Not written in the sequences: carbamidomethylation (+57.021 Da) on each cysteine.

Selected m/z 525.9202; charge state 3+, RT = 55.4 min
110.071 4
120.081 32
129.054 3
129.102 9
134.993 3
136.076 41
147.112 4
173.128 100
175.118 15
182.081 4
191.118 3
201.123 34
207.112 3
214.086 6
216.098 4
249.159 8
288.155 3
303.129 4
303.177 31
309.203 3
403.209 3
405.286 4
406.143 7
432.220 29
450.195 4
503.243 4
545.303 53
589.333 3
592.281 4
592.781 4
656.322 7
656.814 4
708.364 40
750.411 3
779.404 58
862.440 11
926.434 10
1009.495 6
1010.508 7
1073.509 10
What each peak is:
175.118: y1 +R
303.177: y2 +Q
432.220: y3 +E
545.303: y4 +I
708.364: y5 +Y
779.404: y6 +A
926.434: y7 +M[Oxidation]
1073.509: y8 +F
201.123: b2 +SL
288.155: b3 +S
503.243: b5 +SQ
862.440: y7-CH4SO
592.281: y9-H2O++
173.128: a2
216.098: int SQ
303.129: int SSQ
450.195: int SSQF
120.081: imm F
136.076: imm Y
592.781: y9-H2O++ 13C
Leading candidate: SLSSQFM[Oxidation]AYIEQR - 0.99
Elemental formula: C68H106N18O23S
Intensity explained: 84%
Backbone bonds with an ion: 10 of 12
Protein match: DISP complex protein LRCH3 (LRCH3, Q96II8)
Residues: 400-412
Organism: Homo sapiens
Stretches of unproven order: S1-L2, S4-Q5

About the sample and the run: The origin of the sample is Homo sapiens. Ions fragmented via HCD.